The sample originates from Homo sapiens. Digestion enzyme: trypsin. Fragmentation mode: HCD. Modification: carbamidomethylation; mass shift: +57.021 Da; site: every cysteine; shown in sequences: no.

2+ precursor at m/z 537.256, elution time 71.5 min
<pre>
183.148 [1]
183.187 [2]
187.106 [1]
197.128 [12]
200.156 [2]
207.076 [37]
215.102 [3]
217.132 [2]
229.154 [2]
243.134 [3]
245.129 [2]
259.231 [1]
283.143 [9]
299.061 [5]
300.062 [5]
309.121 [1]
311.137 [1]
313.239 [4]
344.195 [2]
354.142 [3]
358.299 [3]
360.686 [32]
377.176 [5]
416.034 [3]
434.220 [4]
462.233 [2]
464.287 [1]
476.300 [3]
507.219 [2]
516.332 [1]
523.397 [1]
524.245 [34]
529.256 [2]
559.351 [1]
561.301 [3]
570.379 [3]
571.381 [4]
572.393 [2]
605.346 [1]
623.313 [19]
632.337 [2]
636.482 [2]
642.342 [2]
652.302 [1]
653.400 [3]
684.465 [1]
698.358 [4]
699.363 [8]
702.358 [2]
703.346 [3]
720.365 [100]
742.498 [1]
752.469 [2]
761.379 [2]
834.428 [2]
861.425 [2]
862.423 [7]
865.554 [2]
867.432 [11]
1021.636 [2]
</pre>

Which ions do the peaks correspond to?
- y3, 377.176
- y4, 524.245
- y5, 623.313
- y6, 720.365
- y6 2+, 360.686
- y7, 867.432
- y7 2+, 434.220
- b1, 207.076
- b2, 354.142
- y4-NH3, 507.219
- y6-H2O, 702.358
- y6-NH3, 703.346
- PV internal, 197.128
- FP-CO internal, 217.132
- FP internal, 245.129
- FPV internal, 344.195

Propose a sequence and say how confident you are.
[Carbamyl]-YFPVFSDR 0.99

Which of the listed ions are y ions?
y3, y4, y5, y6 and y7.

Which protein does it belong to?
Schlafen family member 5 (SLFN5, Q08AF3), residues 377 to 384.